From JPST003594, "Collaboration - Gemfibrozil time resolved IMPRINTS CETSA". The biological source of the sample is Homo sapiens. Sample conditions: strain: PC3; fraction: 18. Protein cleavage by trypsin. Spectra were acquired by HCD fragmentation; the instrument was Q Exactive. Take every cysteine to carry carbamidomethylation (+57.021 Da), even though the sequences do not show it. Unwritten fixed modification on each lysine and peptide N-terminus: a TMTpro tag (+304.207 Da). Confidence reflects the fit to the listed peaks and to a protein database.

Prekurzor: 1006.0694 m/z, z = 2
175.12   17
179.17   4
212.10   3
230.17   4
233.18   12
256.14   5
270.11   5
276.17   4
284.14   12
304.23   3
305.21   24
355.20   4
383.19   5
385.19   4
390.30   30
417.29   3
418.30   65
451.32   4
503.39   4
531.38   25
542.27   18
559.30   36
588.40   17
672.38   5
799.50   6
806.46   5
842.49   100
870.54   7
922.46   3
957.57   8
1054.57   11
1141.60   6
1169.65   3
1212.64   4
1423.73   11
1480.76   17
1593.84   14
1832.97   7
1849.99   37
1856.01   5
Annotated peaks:
175.12 y1
276.17 y2
559.30 y4
672.38 y5
842.49 y7
1054.57 y9
1141.60 y10
1212.64 y11
1423.73 y13
1480.76 y14
1593.84 y15
418.30 b1
531.38 b2
588.40 b3
799.50 b5
870.54 b6
957.57 b7
1169.65 b9
542.27 y4-17
390.30 a1
503.39 a2
212.10 internal PN
256.14 internal PW-28
270.11 internal PDG
284.14 internal PW
383.19 internal PDGL
385.19 internal PWT
305.21 cleaved tag
Putative peptide: LLGPNASPDGLIPWTR
Reliability: 99%
Mods: only the fixed ones; Formula: C86[13C]7H148N22[15N]2O25; Calculated mass: 2010.1223 Da; Precursor error: +1.0 ppm; Source protein: Signal transducer and activator of transcription 1-alpha/beta (STAT1, P42224); Species: Homo sapiens; Measured neutral mass: 2010.124 Da